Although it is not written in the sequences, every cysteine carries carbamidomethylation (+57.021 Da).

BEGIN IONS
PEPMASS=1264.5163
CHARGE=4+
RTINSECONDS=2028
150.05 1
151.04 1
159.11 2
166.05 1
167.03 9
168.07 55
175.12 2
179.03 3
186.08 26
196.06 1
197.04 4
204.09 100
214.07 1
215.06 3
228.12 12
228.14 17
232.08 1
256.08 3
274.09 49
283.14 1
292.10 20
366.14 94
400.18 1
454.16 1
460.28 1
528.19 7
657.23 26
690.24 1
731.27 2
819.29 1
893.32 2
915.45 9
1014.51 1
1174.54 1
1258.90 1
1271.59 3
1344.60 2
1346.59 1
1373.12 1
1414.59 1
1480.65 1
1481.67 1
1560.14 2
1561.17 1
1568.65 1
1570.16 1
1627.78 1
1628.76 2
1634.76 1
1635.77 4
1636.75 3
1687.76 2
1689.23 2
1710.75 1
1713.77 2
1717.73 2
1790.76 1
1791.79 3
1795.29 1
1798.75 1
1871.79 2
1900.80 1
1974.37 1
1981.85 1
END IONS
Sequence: GLTFQQN(HexNAc5Hex6Fuc1NeuAc2)ASSMCVPDQDTAIR
Confidence: 90%
Modified residues: an N-glycan of composition HexNAc5Hex6Fuc1NeuAc2 on N7 | Molecular formula: C200H324N36O110S2 | Explained intensity: 77% | Backbone bonds with an ion: 5 of 20 | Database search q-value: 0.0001 | Observed mass: 5054.036 Da | Residues whose order the peaks leave open: G1-M11, P14-D17, T18-I20
Peak annotations: ox HexNAc-2H2O at 168.07, y1 at 175.12, ox HexNAc-H2O at 186.08, ox HexNAc at 204.09, ox NeuAc-H2O at 274.09, ox NeuAc at 292.10, ox HexHexNAc at 366.14, y4 at 460.28, ox Hex2HexNAc at 528.19, ox HexHexNAcNeuAc at 657.23, y8 at 915.45, y9 at 1014.51, y10 at 1174.54, Y1^2 at 1271.59, Y1+Fuc^2 at 1344.60, Y2^2 at 1373.12

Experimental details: Experimental condition: material: serum. Proteins were digested with trypsin. For these spectra the fragmentation method was HCD.